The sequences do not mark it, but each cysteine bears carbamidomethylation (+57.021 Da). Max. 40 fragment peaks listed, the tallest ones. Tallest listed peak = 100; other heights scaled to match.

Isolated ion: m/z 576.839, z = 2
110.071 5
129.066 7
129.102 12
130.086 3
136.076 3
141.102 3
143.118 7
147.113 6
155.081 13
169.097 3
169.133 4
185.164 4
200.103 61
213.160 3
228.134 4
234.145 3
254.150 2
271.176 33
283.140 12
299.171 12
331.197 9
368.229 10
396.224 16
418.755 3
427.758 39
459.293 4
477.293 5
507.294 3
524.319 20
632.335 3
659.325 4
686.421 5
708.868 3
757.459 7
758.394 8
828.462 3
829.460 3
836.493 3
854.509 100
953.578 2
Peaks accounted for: 147.113 y1, 234.145 y2, 331.197 y3, 459.293 y4, 686.421 y6, 757.459 y7, 854.509 y8, 427.758 y8++, 953.578 y9, 477.293 y9++, 129.066 b2, 200.103 b3, 299.171 b4, 396.224 b5, 129.102 y1-H2O, 130.086 y1-NH3, 836.493 y8-H2O, 418.755 y8-H2O++, 271.176 a4, 368.229 a5, 141.102 int PA-CO, 169.097 int PA, 228.134 int NL, 283.140 int PAN, 524.319 int PANLK
Interpretation: AGAVPANLKPSK (0.99)
Formula: C51H89N15O15 | Intensity explained: 84% | Backbone bonds with an ion: 9 of 11 | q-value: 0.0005 | From protein: Microtubule-associated protein 1A (Map1a, Q9QYR6) | Species: Mus musculus | Observed mass: 1151.663 Da | Termini: one end was not made by the enzyme | Stretches of unproven order: A1-G2, N7-L8

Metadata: Organisms in this study: Homo sapiens and Mus musculus. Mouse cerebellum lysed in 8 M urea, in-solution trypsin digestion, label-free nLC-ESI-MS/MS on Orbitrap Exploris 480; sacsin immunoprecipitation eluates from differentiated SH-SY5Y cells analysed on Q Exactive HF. Experimental condition: strain: C57BL/6; material: cerebellum; genotype: wild type; extract: whole tissue lysate (8 M urea); method: Orbitrap Exploris 480. Proteins were proteolysed with trypsin. Fragmentation mode: HCD.